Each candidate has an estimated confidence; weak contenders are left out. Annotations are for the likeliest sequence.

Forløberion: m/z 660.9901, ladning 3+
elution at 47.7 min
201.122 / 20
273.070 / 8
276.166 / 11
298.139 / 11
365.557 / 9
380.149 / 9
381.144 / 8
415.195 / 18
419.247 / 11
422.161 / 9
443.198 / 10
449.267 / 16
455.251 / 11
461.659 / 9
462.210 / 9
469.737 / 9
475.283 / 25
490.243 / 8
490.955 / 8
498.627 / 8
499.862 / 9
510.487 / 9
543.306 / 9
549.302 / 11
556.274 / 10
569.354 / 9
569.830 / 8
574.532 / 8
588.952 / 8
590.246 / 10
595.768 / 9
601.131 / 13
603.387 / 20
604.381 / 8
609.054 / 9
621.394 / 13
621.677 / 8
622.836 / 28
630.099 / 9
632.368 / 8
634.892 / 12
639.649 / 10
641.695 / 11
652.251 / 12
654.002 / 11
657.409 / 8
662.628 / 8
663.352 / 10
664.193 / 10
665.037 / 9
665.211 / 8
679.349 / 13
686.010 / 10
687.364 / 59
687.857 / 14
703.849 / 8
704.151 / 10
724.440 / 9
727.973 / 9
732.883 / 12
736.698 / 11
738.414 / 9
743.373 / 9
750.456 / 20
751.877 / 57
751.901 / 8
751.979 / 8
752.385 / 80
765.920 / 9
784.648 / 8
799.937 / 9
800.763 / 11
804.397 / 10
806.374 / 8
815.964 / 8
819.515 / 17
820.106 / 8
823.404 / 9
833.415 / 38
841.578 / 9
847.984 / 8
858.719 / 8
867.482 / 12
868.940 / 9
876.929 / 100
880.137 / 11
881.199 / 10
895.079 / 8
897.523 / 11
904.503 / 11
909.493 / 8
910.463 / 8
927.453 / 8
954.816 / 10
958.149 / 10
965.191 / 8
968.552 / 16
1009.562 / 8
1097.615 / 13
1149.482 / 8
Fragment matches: 475.283 [y4] | 603.387 [y5 +K] | 750.456 [y6 +F] | 897.523 [y7 +F] | 449.267 [y7^2+] | 968.552 [y8 +A] | 1097.615 [y9 +E] | 549.302 [y9^2+] | 622.836 [y10^2+ +F] | 687.364 [y11^2+ +E] | 751.877 [y12^2+ +E] | 833.415 [y13^2+ +Y] | 876.929 [y14^2+ +S] | 743.373 [y12-NH3^2+] | 298.139 [b3-H2O] | 590.246 [b5-H2O] | 201.122 [a2] | 380.149 [internal SYE] | 422.161 [internal YEE] | 752.385 [y12^2+ iso1]
Plausible peptides:
1) EVSYEEFEAFFKKLSQ, 0.99
Modified residues: none; Molecular formula: C93H133N19O29; Calculated mass: 1979.9517 Da; Error: -1.6 ppm; Intensity explained: 42%; Cleavages seen: 11 of 15; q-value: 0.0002; Source protein: Protein S100-G (S100g, P97816); Protein positions: 64-79; Organism: Mus musculus; Neutral mass: 1979.948 Da

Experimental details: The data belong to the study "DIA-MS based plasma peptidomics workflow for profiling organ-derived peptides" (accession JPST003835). Sampled organism(s): Mus musculus. Conditions of this sample: material: kidney; extract: endogenous peptide extract. The peptides were analyzed without enzymatic digestion. For these measurements the instrument was timsTOF HT.